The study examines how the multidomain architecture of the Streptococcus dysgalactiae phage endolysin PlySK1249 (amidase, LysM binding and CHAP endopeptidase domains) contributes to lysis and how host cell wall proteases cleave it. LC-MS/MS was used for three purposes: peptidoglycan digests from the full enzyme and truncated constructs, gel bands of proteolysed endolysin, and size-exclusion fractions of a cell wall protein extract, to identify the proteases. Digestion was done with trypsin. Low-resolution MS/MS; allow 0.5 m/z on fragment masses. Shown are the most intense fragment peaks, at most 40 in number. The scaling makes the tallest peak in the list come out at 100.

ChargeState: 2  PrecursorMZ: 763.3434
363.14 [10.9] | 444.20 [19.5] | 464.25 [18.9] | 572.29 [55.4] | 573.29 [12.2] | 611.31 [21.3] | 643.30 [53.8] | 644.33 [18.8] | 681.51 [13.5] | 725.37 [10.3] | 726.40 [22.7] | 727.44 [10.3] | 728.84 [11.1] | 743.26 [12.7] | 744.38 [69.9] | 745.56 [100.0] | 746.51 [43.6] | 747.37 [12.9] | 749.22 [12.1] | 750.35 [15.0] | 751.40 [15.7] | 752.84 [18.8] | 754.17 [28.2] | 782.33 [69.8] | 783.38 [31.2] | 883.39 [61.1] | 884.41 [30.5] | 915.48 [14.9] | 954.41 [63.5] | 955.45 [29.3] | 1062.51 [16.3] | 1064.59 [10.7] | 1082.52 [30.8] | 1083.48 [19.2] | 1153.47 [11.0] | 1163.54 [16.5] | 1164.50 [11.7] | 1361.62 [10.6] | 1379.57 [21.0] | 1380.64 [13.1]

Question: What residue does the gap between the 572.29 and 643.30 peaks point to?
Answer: The residue mass of alanine (A) is 71.04, which matches the gap of 71.01.

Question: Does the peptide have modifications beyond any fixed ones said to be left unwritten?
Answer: Negative.

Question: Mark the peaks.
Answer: 363.14 = y3, 444.20 = b5, 464.25 = y4, 572.29 = b6, 573.29 = b6 isotope, 611.31 = y5, 643.30 = b7, 644.33 = b7 isotope, 725.37 = y6, 726.40 = b8-H2O, 727.44 = b8-H2O isotope, 744.38 = b8, 754.17 = parent-H2O++, 782.33 = y7, 783.38 = y7 isotope, 883.39 = y8, 884.41 = y8 isotope, 915.48 = b10, 954.41 = y9, 955.45 = y9 isotope, 1062.51 = b11, 1082.52 = y10, 1083.48 = y10 isotope, 1153.47 = y11, 1163.54 = b12, 1164.50 = b12 isotope, 1361.62 = b14-H2O, 1379.57 = b14, 1380.64 = b14 isotope

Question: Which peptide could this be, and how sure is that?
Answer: VSDAAQATGNFTSEQ
Confidence: almost certain, 99%

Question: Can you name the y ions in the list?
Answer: y3, y4, y5, y6, y7, y8, y9, y10 and y11.

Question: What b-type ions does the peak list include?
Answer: b5, b6, b7, b8, b10, b11, b12 and b14.